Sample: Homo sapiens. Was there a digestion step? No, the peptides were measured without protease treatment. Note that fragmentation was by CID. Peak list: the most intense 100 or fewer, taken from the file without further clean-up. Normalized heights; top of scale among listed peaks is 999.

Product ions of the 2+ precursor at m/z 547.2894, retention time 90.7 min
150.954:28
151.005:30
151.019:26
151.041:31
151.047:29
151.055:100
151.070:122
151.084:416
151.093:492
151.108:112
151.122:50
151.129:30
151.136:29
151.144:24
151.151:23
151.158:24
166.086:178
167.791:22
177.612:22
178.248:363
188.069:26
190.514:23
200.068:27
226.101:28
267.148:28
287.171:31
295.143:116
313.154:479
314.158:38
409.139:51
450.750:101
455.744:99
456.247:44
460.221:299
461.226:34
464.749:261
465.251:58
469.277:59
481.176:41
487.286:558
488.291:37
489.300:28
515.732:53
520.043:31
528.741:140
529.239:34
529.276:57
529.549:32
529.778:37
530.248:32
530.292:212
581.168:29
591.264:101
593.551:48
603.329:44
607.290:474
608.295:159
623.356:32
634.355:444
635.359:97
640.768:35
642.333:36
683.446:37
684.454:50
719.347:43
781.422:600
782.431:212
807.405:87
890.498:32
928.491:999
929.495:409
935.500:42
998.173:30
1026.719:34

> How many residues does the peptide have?
It contains 9 residues.

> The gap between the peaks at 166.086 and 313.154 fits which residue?
Taking the difference yields 147.068, in agreement with phenylalanine (F), residue mass 147.068.

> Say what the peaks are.
y1	166.09
y2	313.15
y3	460.22
y4	607.29
y6	807.41
y7	935.50
b3	287.17
b5	487.29
b6	634.36
b7	781.42
b8	928.49
b8^2	464.75
y2-H2O	295.14
b5-H2O	469.28
b8-H2O^2	455.74
y2 iso1	314.16
b8-H2O^2 iso1	456.25
y3 iso1	461.23
b8^2 iso1	465.25
b5 iso1	488.29
y4 iso1	608.30
b6 iso1	635.36
b7 iso1	782.43
b8 iso1	929.50

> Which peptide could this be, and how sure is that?
ASKTVFFFF [firm]